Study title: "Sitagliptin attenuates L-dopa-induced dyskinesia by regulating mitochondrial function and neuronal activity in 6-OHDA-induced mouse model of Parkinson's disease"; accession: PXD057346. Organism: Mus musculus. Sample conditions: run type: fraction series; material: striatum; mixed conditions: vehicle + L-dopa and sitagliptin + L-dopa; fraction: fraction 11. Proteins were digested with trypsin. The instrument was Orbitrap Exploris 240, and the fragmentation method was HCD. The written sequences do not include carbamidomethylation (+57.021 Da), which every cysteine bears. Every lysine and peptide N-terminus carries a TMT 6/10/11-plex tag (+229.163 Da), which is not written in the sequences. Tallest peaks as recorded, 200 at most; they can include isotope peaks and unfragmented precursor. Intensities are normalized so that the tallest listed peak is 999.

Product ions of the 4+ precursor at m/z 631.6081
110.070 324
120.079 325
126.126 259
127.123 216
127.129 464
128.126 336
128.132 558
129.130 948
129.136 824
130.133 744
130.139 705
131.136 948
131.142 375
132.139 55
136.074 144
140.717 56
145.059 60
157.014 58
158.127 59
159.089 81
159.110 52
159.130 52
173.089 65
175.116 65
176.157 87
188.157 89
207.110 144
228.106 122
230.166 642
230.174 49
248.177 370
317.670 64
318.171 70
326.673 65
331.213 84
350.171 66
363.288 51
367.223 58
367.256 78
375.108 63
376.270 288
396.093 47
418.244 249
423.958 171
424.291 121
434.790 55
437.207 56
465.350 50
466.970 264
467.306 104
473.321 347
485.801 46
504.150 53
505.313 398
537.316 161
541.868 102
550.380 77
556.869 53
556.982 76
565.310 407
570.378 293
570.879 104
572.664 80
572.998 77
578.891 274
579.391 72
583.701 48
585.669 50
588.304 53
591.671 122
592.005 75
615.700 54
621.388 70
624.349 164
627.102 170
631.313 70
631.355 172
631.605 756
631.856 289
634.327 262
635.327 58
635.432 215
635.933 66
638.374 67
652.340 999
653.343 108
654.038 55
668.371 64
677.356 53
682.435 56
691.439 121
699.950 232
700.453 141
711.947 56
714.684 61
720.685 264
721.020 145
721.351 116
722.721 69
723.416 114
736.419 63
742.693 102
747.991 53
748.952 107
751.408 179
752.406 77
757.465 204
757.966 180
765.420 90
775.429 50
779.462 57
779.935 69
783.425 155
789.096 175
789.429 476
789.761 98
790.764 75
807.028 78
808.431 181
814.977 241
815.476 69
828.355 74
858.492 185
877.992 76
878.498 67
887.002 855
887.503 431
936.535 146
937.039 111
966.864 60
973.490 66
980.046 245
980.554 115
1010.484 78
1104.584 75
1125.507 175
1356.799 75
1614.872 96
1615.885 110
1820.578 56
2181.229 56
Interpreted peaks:
* 376.270 = y1 +K
* 550.380 = y5++
* 367.256 = y5+++
* 578.891 = y6++ +G
* 635.432 = y7++ +L
* 423.958 = y7+++
* 699.950 = y8++ +E
* 466.970 = y8+++
* 757.465 = y9++ +D
* 505.313 = y9+++
* 814.977 = y10++ +D
* 858.492 = y11++ +S
* 572.664 = y11+++
* 887.002 = y12++ +G
* 591.671 = y12+++
* 936.535 = y13++ +V
* 980.046 = y14++ +S
* 331.213 = b1 +T
* 418.244 = b2 +S
* 565.310 = b3 +F
* 652.340 = b4 +S
* 751.408 = b5 +V
* 808.431 = b6 +G
* 1010.484 = b8 +SD
* 1125.507 = b9 +D
* 541.868 = y5-NH3++
* 570.378 = y6-NH3++
* 691.439 = y8-NH3++
* 748.952 = y9-NH3++
* 877.992 = y12-H2O++
* 634.327 = b4-H2O
* 537.316 = a3
* 624.349 = a4
* 723.416 = a5
* 627.102 = precursor-H2O++++
* 631.605 = precursor++++
* 145.059 = int(GS)
* 375.108 = int(GSDD)
* 120.079 = Imm-F
* 230.166 = whole tag
* 126.126 = reporter ion
* 127.123 = reporter ion
* 127.129 = reporter ion
* 128.126 = reporter ion
* 128.132 = reporter ion
* 129.130 = reporter ion
* 129.136 = reporter ion
* 130.133 = reporter ion
* 130.139 = reporter ion
* 131.136 = reporter ion
* 131.142 = reporter ion
* 132.139 = reporter ion M+1
* 424.291 = y7+++ M+1
* 467.306 = y8+++ M+1
* 570.879 = y6-NH3++ M+1
* 572.998 = y11+++ M+1
* 579.391 = y6++ M+1
* 592.005 = y12+++ M+1
* 631.856 = precursor++++ M+1
* 635.327 = b4-H2O M+1
* 635.933 = y7++ M+1
* 653.343 = b4 M+1
* 700.453 = y8++ M+1
* 752.406 = b5 M+1
* 757.966 = y9++ M+1
* 815.476 = y10++ M+1
* 878.498 = y12-H2O++ M+1
* 887.503 = y12++ M+1
* 937.039 = y13++ M+1
* 980.554 = y14++ M+1
Matches:
- TSFSVGSDDELGPIRKK (99%)
PTMs: only the fixed ones
Elemental formula: C103[13C]12H190N25[15N]3O34
Calculated mass: 2522.4313 Da
Precursor error: -11.1 ppm
Share of listed intensity explained: 73%
Cleavages seen: 13 of 16
Species: Mus musculus